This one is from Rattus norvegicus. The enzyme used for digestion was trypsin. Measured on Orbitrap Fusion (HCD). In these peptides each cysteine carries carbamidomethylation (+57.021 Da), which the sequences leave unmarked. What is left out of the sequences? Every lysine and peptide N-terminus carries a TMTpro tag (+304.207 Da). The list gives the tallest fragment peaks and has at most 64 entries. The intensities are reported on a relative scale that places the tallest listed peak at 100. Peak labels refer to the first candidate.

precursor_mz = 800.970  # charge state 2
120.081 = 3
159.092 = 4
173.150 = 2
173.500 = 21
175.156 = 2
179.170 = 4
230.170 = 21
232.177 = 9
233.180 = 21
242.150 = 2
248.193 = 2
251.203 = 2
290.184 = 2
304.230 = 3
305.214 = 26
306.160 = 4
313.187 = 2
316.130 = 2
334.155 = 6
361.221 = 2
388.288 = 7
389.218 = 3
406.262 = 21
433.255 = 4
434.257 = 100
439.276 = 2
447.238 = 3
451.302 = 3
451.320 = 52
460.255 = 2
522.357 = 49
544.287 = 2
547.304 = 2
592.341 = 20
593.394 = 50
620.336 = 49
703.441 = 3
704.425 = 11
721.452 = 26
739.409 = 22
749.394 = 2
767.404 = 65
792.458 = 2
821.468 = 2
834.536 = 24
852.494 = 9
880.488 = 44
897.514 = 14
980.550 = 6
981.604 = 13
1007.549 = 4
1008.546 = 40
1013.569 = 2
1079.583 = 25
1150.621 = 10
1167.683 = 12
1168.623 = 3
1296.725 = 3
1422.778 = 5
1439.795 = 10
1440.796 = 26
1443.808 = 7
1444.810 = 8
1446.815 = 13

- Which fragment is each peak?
    451.320 y1
  522.357 y2
  593.394 y3
  721.452 y4
  834.536 y5
  981.604 y6
  1167.683 y7
  434.257 b1
  620.336 b2
  767.404 b3
  880.488 b4
  1008.546 b5
  1079.583 b6
  1150.621 b7
  703.441 y4-H2O
  704.425 y4-NH3
  749.394 b3-H2O
  406.262 a1
  592.341 a2
  739.409 a3
  852.494 a4
  980.550 a5
  792.458 precursor-NH3^2+
  242.150 int. LQ
  306.160 int. WF-CO
  313.187 int. LQA
  334.155 int. WF
  389.218 int. FLQ
  447.238 int. WFL
  460.255 int. FLQA
  120.081 Imm-F
  159.092 Imm-W
  305.214 tag ion

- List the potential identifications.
  1. EWFLQAAK (prob. 99%)